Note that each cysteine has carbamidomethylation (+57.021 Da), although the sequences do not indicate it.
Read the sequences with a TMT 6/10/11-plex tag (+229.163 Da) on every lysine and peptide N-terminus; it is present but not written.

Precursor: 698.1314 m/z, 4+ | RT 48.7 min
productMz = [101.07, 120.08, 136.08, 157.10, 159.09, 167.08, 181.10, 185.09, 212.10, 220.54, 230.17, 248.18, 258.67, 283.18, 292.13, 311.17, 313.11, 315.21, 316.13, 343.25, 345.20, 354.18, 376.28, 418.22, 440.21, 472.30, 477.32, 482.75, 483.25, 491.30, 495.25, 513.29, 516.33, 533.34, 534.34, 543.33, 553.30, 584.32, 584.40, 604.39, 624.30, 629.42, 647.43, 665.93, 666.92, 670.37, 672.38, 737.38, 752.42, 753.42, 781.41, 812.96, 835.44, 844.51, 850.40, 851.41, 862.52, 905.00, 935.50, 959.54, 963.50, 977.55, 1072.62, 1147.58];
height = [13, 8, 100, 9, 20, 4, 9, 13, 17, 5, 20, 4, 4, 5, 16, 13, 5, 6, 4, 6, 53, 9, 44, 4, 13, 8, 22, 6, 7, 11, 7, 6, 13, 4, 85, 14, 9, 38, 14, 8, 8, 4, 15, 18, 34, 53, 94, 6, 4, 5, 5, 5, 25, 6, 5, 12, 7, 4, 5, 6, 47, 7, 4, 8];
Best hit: LEAEYQPSPNVELLDGGTLGTK
Posterior probability: 0.99
Runners-up: -
Formula: C118[13C]8H203N27[15N]2O41; Precursor mass error: +2.3 ppm; Bond coverage: 13 of 21; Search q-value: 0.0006; Species: Oceanidesulfovibrio marinus; Order taken from the database: P7-S8, P9-L14, G16-T18
Explained peaks:
  376.28 y1
  477.32 y2
  534.34 y3
  647.43 y4
  862.52 y7
  977.55 y8
  343.25 b1
  472.30 b2
  543.33 b3
  672.38 b4
  835.44 b5
  963.50 b6
  1147.58 b8
  516.33 y3-H2O
  258.67 y3-H2O^2+
  629.42 y4-H2O
  315.21 y4-H2O^2+
  844.51 y7-H2O
  959.54 y8-H2O
  1072.62 y9-H2O
  812.96 y14-H2O^2+
  905.00 y16-H2O^2+
  935.50 a6
  157.10 int PS-CO
  167.08 int PS-H2O
  185.09 int PS
  212.10 int PN
  292.13 int YQ
  311.17 int PNV
  440.21 int PNVE
  553.30 int PNVEL
  624.30 int PSPNVE
  101.07 immonium Q
  136.08 immonium Y
  230.17 cleaved tag

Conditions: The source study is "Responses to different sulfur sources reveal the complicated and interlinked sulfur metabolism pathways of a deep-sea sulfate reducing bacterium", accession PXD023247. The sample material stems from Oceanidesulfovibrio marinus. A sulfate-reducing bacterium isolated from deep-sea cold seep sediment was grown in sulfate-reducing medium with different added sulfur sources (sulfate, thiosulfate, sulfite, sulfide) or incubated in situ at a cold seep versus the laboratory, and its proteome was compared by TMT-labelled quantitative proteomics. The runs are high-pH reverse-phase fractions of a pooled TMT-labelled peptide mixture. Sample details: run type: fraction series; strain: CS1; material: cells. The protein sample was treated with trypsin for digestion. Fragmentation: HCD; instrument: Q Exactive Plus.